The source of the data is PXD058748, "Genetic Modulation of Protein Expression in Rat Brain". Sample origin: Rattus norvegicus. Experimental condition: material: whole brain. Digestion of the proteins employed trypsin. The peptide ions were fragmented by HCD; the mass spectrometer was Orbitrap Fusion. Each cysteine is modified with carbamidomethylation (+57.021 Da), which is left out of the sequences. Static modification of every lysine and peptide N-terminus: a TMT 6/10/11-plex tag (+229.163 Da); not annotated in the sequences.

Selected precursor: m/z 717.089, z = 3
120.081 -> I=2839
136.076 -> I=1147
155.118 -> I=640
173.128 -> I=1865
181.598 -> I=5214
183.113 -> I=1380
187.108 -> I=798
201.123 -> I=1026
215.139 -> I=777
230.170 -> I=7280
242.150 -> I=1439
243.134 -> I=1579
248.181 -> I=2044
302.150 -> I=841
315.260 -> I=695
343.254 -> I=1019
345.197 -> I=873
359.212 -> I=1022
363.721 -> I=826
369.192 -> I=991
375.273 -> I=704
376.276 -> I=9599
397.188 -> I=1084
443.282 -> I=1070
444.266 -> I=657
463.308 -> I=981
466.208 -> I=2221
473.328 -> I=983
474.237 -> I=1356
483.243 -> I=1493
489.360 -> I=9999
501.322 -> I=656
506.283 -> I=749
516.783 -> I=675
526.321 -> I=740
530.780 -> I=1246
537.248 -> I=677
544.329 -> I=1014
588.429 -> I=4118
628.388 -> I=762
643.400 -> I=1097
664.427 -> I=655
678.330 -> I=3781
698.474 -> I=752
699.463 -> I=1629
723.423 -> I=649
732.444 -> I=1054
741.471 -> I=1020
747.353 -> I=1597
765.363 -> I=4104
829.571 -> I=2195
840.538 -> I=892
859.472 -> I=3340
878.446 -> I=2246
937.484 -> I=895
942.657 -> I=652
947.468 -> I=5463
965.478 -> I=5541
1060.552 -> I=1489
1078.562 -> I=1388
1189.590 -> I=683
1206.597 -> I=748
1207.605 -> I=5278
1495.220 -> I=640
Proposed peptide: EFGDSLSLEILQVIK (prob. 0.99)
PTMs: only the fixed ones
Molecular formula: C93[13C]8H167N19[15N]2O29
Intensity explained: 66%
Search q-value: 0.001
Protein: Signal recognition particle subunit SRP68 (Srp68, A0A8I6G2B2)
Protein positions: 120-134
Observed mass: 2148.245 Da
Residues the ladder does not order: G3-D4, L11-Q12
Assignments: y2 = 489.360; y1 = 376.276; whole tag = 230.170; b7 = 965.478; b7-H2O = 947.468; b9 = 1207.605; y3 = 588.429; b5 = 765.363; b4 = 678.330; immonium F = 120.081; b6 = 878.446; y5 = 829.571; SL-CO internal = 173.128; y4-NH3 = 699.463; b5-H2O = 747.353; LE internal = 243.134; b8-H2O = 1060.552; LQ internal = 242.150; b8 = 1078.562; SL-H2O internal = 183.113; SL internal = 201.123; b1 = 359.212; a7 = 937.484; LE-CO internal = 215.139; y4-H2O = 698.474; b2 = 506.283; b9-H2O = 1189.590; y6 = 942.657